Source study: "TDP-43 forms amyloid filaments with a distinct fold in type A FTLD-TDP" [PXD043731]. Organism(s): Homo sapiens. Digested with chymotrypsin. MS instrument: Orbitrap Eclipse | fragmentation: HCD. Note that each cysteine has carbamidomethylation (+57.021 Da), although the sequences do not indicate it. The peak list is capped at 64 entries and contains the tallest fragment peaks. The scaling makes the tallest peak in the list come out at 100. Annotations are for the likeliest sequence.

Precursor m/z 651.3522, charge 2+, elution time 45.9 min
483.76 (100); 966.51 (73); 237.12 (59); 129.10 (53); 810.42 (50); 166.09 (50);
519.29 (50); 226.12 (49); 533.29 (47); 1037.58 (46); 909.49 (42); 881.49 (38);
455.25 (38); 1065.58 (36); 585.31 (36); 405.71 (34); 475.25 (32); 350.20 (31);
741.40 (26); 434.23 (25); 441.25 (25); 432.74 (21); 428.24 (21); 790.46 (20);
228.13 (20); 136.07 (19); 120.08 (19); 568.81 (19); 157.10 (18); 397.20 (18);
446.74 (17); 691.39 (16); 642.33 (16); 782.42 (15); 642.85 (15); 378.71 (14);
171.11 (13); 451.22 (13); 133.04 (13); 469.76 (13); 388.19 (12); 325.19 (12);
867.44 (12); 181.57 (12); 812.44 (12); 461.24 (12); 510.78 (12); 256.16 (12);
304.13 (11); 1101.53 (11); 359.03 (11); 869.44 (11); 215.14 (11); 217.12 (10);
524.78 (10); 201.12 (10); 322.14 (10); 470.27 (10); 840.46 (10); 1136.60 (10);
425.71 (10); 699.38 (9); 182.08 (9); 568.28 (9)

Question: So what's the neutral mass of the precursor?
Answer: M = (m/z − 1.00728) × 2 = 1300.690 Da.

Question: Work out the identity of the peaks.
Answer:
y1 +F 166.09
y2 +A 237.12
b5 585.31
b7 +PQ 810.42
b7^2 405.71
b8 +V 909.49
b8^2 455.25
b9 +G 966.51
b9^2 483.76
b10 +V 1065.58
b10^2 533.29
b11 +A 1136.60
b11^2 568.81
b2-H2O 226.12
b5-NH3 568.28
b7-NH3^2 397.20
b8-NH3^2 446.74
b9-NH3^2 475.25
b10-NH3^2 524.78
a7 782.42
a8 881.49
a10 1037.58
internal VG-CO 129.10
internal VG 157.10
internal VA 171.11
internal QV 228.13
internal VGV 256.16
internal PQV 325.19
immonium F 120.08

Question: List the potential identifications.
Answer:
1. DKRANPQVGVAF [very strong]

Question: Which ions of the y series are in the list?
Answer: y1 and y2.